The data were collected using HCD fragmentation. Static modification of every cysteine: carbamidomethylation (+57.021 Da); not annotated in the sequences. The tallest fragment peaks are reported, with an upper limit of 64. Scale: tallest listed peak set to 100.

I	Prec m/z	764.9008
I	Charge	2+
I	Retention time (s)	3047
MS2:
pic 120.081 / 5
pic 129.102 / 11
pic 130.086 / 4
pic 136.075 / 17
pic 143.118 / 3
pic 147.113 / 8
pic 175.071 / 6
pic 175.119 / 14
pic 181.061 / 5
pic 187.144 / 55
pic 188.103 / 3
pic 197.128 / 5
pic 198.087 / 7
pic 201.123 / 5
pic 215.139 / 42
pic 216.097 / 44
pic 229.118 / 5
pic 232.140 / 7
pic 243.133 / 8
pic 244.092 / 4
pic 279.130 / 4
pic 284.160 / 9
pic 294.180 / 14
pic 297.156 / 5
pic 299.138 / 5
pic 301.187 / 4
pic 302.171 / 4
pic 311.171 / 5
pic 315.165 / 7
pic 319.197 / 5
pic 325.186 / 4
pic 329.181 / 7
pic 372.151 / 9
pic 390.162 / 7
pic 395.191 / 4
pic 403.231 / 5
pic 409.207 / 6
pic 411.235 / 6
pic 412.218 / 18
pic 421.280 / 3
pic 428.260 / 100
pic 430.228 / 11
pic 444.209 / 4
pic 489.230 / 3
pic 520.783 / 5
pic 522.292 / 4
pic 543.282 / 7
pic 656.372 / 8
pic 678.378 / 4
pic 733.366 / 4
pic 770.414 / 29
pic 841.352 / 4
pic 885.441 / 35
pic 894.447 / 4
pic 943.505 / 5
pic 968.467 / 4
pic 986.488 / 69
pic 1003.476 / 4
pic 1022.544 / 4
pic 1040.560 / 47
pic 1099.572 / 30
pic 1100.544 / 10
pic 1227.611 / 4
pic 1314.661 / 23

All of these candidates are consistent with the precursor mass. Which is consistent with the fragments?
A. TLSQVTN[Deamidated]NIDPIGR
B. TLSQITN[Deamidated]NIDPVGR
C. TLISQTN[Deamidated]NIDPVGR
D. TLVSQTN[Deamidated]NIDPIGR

Candidate B: TLSQITN[Deamidated]NIDPVGR. b and y ion matches: 8 for A, 13 for B, 10 for C and 4 for D.

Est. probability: 99%
Annotation: 175.12 [y1], 232.14 [y2], 428.26 [y4], 543.28 [y5], 656.37 [y6], 770.41 [y7], 885.44 [y8], 986.49 [y9], 1099.57 [y10], 1314.66 [y12], 215.14 [b2], 302.17 [b3], 430.23 [b4], 411.24 [y4-NH3], 197.13 [b2-H2O], 284.16 [b3-H2O], 412.22 [b4-H2O], 187.14 [a2], 188.10 [int. SQ-CO], 198.09 [int. SQ-H2O], 201.12 [int. LS], 216.10 [int. SQ], 229.12 [int. ID], 311.17 [int. LSQ-H2O], 329.18 [int. LSQ], 444.21 [int. ITN[Deamidated]N]